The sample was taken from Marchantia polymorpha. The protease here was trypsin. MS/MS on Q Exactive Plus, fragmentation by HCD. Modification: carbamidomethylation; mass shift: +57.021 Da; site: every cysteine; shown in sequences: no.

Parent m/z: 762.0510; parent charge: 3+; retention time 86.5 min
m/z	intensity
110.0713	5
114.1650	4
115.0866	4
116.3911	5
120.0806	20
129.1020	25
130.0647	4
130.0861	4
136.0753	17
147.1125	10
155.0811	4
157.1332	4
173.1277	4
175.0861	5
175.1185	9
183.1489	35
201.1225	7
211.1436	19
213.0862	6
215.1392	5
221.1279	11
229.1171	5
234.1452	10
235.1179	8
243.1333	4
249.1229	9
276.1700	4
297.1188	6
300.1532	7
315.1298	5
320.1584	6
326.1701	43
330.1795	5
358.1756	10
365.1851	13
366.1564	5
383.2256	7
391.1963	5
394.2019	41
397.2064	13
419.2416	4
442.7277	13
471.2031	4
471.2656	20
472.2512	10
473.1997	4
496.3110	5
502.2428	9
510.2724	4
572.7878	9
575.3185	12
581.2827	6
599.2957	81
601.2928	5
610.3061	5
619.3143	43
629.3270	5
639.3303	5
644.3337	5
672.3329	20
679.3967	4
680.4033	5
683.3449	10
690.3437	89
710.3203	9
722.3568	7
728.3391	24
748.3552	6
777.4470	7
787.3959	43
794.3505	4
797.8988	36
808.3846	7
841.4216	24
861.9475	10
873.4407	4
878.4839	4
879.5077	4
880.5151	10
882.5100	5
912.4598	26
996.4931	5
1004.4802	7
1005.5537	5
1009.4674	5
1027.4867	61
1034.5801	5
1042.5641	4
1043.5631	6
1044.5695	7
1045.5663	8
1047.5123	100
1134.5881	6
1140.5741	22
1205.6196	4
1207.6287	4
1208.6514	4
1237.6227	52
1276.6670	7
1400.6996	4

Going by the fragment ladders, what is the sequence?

A precursor at m/z 762.0510 with charge 3+ means a neutral mass of 2283.131 Da.

Reading from the C-terminal end, the y series starts at water plus a proton (19.018):
y1 147.1125: +128.0947 = K
y2 234.1452: +87.0327 = S
y3 365.1851: +131.0399 = M
y4 502.2428: +137.0577 = H
y5 599.2957: +97.0529 = P
y6 728.3391: +129.0434 = E
y7 841.4216: +113.0825 = L/I
y8 912.4598: +71.0382 = A
y9 1027.4867: +115.0269 = D
y10 1140.5741: +113.0874 = L/I
y11 1237.6227: +97.0486 = P
Last y -> MH+ (whole peptide): 1046.52 = a stretch that the mass alone does not identify

b ladder as read from the N-terminus, with a proton (1.007) as the base:
b2 276.1700: +275.1627 = a gap (could be F + K, in either order)
b3 391.1963: +115.0263 = D
b5 575.3185: +184.1222 = a gap (could be A + L/I, in either order)
b6 690.3437: +115.0252 = D
b7 787.3959: +97.0522 = P
b9 1047.5123: +260.1164 = a gap (could be L/I + M(+15.99), or P + Y, in either order)

Partial sequence: [275.1627]D[184.1222]DP[260.1164]PLDALEPHMSK. L = Leu or Ile.

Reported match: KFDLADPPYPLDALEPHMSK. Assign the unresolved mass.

KF accounts for the 275.1627 gap (calc. 275.163).
LA accounts for the 184.1222 gap (calc. 184.121).
PY accounts for the 260.1164 gap (calc. 260.116).
Peptide mass: 2283.125 Da (calculated).

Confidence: 99%
Explained peaks: 110.07: H immonium | 120.08: F immonium | 129.10: y1-H2O | 130.09: y1-NH3 | 136.08: Y immonium | 147.11: y1 | 183.15: int. PL-CO | 201.12: int. DL-CO | 211.14: int. PL | 213.09: int. DP | 215.14: int. LE-CO | 229.12: int. DL | 234.15: y2 | 235.12: int. PH | 243.13: int. LE | 276.17: b2 | 300.15: y5 2+ | 326.17: int. PLD | 358.18: int. PPY | 365.19: y3 | 366.16: int. PHM | 391.20: b3 | 394.20: b7 2+ | 397.21: int. LADP | 442.73: b8 2+ | 473.20: int. DPPY | 502.24: y4 | 572.79: b10 2+ | 575.32: b5 | 581.28: y5-H2O | 599.30: y5 | 610.31: y11-H2O 2+ | 619.31: y11 2+ | 629.33: b11 2+ | 639.33: int. PLDALE | 672.33: b6-H2O | 690.34: b6 | 722.36: b13 2+ | 728.34: y6 | 787.40: b7 | 797.90: y14 2+ | 841.42: y7 | 912.46: y8 | 1009.47: y9-H2O | 1027.49: y9 | 1047.51: b9 | 1140.57: y10 | 1237.62: y11